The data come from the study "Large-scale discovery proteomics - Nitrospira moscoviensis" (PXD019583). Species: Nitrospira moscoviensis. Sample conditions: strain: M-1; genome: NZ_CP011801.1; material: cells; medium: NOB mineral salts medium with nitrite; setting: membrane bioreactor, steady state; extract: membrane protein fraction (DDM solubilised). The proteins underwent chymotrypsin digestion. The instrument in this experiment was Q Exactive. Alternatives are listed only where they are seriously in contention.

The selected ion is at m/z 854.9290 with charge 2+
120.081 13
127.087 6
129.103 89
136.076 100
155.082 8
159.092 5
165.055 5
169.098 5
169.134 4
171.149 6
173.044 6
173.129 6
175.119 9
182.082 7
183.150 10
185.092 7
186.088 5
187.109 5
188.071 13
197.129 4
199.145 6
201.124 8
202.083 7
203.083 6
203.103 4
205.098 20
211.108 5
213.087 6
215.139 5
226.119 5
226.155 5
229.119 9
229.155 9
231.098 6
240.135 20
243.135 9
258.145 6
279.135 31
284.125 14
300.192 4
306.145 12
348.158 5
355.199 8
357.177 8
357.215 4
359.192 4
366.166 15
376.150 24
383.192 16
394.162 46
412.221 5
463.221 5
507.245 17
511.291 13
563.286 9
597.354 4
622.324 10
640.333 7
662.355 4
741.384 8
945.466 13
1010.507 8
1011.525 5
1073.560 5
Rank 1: (+27.99)-TTYLEKPADVKETW - 0.90
Modifications: formylation on the N-terminus
Precursor error: +4.6 ppm
Bond coverage: 9 of 13
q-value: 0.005
Precursor neutral mass: 1707.843 Da
Peak annotations:
120.081 13 (none)
127.087 6 (none)
129.103 89 (none)
136.076 100 (immonium Y)
155.082 8 (none)
159.092 5 (immonium W)
165.055 5 (none)
169.098 5 (none)
169.134 4 (none)
171.149 6 (none)
173.044 6 (none)
173.129 6 (none)
175.119 9 (none)
182.082 7 (none)
183.150 10 (none)
185.092 7 (none)
186.088 5 (none)
187.109 5 (none)
188.071 13 (none)
197.129 4 (none)
199.145 6 (none)
201.124 8 (none)
202.083 7 (none)
203.083 6 (none)
203.103 4 (a2)
205.098 20 (y1)
211.108 5 (none)
213.087 6 (b2-H2O)
215.139 5 (none)
226.119 5 (none)
226.155 5 (none)
229.119 9 (none)
229.155 9 (none)
231.098 6 (b2)
240.135 20 (none)
243.135 9 (none)
258.145 6 (none)
279.135 31 (none)
284.125 14 (internal PAD)
300.192 4 (none)
306.145 12 (y2)
348.158 5 (none)
355.199 8 (internal EKP)
357.177 8 (none)
357.215 4 (internal VKE)
359.192 4 (internal KET)
366.166 15 (a3)
376.150 24 (b3-H2O)
383.192 16 (internal PADV)
394.162 46 (b3)
412.221 5 (internal KPAD)
463.221 5 (none)
507.245 17 (b4)
511.291 13 (internal PADVK)
563.286 9 (y4)
597.354 4 (none)
622.324 10 (none)
640.333 7 (internal PADVKE)
662.355 4 (y5)
741.384 8 (none)
945.466 13 (y8)
1010.507 8 (none)
1011.525 5 (none)
1073.560 5 (y9)